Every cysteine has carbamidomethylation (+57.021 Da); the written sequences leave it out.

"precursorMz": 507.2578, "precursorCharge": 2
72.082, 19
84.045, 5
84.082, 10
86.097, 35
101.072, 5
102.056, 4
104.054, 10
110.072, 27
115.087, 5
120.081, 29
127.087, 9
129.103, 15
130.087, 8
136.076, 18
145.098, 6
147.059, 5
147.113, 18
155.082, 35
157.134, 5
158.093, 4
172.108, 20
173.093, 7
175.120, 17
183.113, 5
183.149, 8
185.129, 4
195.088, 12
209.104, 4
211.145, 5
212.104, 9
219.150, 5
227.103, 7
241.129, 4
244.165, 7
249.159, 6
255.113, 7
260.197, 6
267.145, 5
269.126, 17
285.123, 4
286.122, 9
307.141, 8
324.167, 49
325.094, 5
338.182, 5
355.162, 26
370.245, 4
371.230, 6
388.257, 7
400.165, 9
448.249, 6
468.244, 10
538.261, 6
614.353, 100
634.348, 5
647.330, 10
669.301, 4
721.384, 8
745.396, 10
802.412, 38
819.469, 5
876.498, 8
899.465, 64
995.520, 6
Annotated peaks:
147.113,y1 +K
260.197,y2 +L
388.257,y3 +Q
614.353,y5 +PE
745.396,y6 +M
802.412,y7 +G
899.465,y8 +P
212.104,b3 +GGP
269.126,b4 +G
400.165,b5 +M
129.103,y1-H2O
130.087,y1-NH3
370.245,y3-H2O
371.230,y3-NH3
241.129,a4
127.087,int(GP-CO)
155.082,int(GP)
227.103,int(PE)
286.122,int(PGM)
355.162,int(PEQ)
468.244,int(PEQL)
84.045,imm(E-H2O)
84.082,imm(K-NH3)
86.097,imm(L/I)
101.072,imm(Q)
102.056,imm(E)
104.054,imm(M)
Sequences that fit:
  GGPGMPEQLK 99%
Mods: none
Precursor error: -0.1 ppm
Matched intensity: 57%
Measured neutral mass: 1012.501 Da
Stretches of unproven order: P6-E7

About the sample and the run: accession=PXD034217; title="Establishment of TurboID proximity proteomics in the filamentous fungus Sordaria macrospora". The sample is from Sordaria macrospora. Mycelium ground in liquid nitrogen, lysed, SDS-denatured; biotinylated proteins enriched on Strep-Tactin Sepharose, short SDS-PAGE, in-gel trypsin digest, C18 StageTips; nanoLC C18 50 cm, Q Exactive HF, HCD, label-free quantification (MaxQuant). Conditions of this sample: material: mycelium; medium: Sordaria Westergaard's medium with 50 nM biotin and 40 mg/L arginine; time: 4 days growth; treatment: biotin boost 10 µM, 30 min; extract: biotin affinity purification (Strep-Tactin). Protease: trypsin. The instrument in this experiment was Q Exactive HF. The peak lists were processed by MaxQuant, which moves fragments of known charge to their 1+ m/z.